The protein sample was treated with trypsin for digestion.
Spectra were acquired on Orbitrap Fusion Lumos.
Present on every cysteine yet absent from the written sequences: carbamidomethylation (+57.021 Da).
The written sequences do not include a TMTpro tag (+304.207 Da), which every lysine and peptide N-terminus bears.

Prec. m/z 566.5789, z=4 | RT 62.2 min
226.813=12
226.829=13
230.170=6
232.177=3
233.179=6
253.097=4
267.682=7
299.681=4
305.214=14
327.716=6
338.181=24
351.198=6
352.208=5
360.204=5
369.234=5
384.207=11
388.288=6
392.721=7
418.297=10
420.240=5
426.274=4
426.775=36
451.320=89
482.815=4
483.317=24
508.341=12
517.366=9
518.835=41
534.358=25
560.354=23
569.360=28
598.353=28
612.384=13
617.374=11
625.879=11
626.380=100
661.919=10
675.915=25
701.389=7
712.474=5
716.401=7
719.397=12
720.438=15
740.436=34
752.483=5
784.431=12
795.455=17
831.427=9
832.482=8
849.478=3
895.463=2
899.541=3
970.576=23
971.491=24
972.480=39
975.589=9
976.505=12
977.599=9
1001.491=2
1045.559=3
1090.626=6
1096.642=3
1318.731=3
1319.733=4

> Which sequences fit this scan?
1. KDIATNVEWM[+15.9949]K | near certain, 99%

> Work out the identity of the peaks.
451.320 -> y1, 598.353 -> y2, 299.681 -> y2²⁺, 784.431 -> y3, 392.721 -> y3²⁺, 426.775 -> b2²⁺, 483.317 -> b3²⁺, 518.835 -> b4²⁺, 569.360 -> b5²⁺, 626.380 -> b6²⁺, 675.915 -> b7²⁺, 740.436 -> b8²⁺, 534.358 -> y2-CH4SO, 267.682 -> y2-CH4SO²⁺, 720.438 -> y3-CH4SO, 384.207 -> y3-NH3²⁺, 849.478 -> y4-CH4SO, 895.463 -> y4-H2O, 560.354 -> b5-H2O²⁺, 617.374 -> b6-H2O²⁺, 305.214 -> tag ion